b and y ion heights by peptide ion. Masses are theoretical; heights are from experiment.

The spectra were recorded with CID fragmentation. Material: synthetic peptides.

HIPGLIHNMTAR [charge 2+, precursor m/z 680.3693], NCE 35
'1109.59': 100 y10
'555.30': 45 y10^2
'251.15': 19 b2
'611.84': 7 y11^2
'631.39': 3 b6
'729.35': 3 y6
'592.29': 2 y5
'842.43': 2 y7
'1114.58': 1 b10

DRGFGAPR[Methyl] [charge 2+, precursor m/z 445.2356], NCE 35
'387.72': 100 y7^2
'618.34': 15 y6
'604.28': 12 b6
'414.25': 6 y4
'189.13': 3 y1
'272.14': 3 b2
'286.19': 3 y2
'701.34': 3 b7
'561.31': 2 y5

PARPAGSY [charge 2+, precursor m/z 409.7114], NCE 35
'637.34': 100 b7
'182.08': 68 y1
'319.17': 55 b7^2
'494.22': 50 y5
'325.20': 49 b3
'550.31': 38 b6
'650.33': 35 y6
'269.11': 28 y2
'721.36': 27 y7
'493.29': 20 b5
'326.13': 13 y3
'169.10': 11 b2
'275.66': 4 b6^2
'397.17': 3 y4
'247.15': 2 b5^2
'361.19': 2 y7^2
'422.25': 2 b4

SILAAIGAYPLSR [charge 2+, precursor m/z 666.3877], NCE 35
'763.41': 100 y7
'472.29': 70 y4
'635.35': 47 y5
'860.49': 43 b9
'569.37': 38 b6
'706.39': 31 y6
'697.42': 27 b8
'876.49': 25 y8
'438.75': 20 y8^2
'626.39': 18 b7
'456.28': 17 b5
'566.33': 11 y11^2
'947.53': 9 y9
'1018.57': 5 y10
'385.24': 4 b4
'314.21': 3 b3
'1070.62': 2 b11
'201.12': 1 b2
'262.15': 1 y2
'957.54': 1 b10
'1131.65': 1 y11
'1157.66': 1 b12